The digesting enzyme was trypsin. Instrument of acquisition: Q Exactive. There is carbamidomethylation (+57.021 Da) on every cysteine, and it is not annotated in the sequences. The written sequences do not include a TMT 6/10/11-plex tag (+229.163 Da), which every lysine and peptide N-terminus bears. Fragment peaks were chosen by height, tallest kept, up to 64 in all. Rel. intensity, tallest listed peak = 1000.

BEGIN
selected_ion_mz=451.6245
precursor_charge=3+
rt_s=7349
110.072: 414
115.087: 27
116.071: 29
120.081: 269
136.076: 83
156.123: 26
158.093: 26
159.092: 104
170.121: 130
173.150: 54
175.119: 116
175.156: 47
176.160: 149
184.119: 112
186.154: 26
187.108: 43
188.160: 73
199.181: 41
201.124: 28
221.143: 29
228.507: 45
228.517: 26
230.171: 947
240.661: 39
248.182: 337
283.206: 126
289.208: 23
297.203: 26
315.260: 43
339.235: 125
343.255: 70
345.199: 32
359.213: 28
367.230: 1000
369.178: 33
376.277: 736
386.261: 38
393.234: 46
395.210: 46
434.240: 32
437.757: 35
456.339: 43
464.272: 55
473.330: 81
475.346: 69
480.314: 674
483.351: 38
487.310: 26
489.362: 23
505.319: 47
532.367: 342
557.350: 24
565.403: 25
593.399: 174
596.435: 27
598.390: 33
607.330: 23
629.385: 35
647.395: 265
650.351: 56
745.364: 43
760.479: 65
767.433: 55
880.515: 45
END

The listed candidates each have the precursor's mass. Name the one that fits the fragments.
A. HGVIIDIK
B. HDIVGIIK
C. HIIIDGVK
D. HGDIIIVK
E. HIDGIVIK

C, namely HIIIDGVK.

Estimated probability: 99%
Assignments:
110.072	imm(H)
184.119	b1 2+
230.171	whole tag
240.661	b2 2+
297.203	b3 2+
339.235	a1
367.230	b1
376.277	y1
475.346	y2
480.314	b2
532.367	y3
565.403	a3
593.399	b3
629.385	y4-H2O
647.395	y4
760.479	y5